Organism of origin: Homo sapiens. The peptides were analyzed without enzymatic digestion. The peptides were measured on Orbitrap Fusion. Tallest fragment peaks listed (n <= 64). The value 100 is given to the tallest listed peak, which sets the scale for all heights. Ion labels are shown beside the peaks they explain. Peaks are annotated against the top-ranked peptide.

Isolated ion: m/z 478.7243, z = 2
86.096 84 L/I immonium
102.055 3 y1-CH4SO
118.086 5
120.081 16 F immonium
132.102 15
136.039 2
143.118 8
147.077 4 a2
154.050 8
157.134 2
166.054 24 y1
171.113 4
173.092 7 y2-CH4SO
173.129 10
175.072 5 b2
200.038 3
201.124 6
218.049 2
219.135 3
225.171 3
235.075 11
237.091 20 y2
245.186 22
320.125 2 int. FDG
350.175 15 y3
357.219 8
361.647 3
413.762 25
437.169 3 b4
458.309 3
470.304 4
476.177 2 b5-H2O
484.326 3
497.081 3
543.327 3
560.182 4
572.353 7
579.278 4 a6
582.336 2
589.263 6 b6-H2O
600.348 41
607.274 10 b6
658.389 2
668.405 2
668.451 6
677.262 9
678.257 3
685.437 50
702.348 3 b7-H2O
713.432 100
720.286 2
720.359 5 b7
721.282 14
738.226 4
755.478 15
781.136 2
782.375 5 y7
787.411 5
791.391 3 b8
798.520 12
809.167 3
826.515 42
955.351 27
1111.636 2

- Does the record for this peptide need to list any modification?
  Yes, oxidation on M9.

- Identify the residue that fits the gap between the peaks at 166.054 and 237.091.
  Between the peaks lies a gap of 71.037, matching alanine (A), for which the residue mass is 71.037.

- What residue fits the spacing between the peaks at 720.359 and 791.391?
  The match is alanine (A): gap 71.032, residue mass 71.037.

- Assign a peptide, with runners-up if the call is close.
  SSFDGIIAM[+15.9949], high
Apparently also in the isolation window: RLTATGILL [z=2] - y1 (132.10) | y2 (245.19) | b5 (543.33) | b6 (600.35) | b7 (713.43) | b8 (826.52)